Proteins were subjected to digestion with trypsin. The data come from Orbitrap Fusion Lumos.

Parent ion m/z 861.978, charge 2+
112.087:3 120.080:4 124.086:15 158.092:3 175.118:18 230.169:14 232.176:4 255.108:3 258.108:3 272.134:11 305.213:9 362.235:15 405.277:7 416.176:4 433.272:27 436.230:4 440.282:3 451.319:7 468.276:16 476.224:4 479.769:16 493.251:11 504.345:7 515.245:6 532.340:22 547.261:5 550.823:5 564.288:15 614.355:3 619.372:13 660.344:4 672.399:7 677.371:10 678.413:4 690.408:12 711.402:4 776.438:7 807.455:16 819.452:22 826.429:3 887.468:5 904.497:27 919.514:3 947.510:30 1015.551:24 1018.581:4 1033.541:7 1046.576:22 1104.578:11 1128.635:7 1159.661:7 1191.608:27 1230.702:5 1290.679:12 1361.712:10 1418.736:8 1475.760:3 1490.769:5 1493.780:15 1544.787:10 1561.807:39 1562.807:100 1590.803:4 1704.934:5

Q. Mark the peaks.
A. y1+ +R (175.118); y3+ +FN (436.230); y4+ +G (493.251); y5+ +A (564.288); y6+ +I (677.371); y7+ +V (776.438); y8+ +Q (904.497); y9+ +E (1033.541); y10+ +A (1104.578); y11+ +S (1191.608); y12+ +V (1290.679); y13+ +A (1361.712); b1+ +[TMTpro]-G (362.235); b2+ +A (433.272); b3+ +V (532.340); b4+ +S (619.372); b5+ +A (690.408); b6+ +E (819.452); b7+ +Q (947.510); b8+ +V (1046.576); b9+ +I (1159.661); b10+ +A (1230.702); y1-NH3+ (158.092); y2-NH3+ (272.134); y4-NH3+ (476.224); y5-NH3+ (547.261); y6-NH3+ (660.344); y8-NH3+ (887.468); b5-H2O+ (672.399); a2+ (405.277); a3+ (504.345); a7+ (919.514); a8+ (1018.581); int. EQ (258.108); int. SAEQ (416.176); Imm-R-NH3 (112.087); Imm-F (120.080); tag ion (305.213)

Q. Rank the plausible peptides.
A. [TMTpro]-GAVSAEQVIAGFNR (secure)

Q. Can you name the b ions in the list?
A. b1, b2, b3, b4, b5, b6, b7, b8, b9 and b10.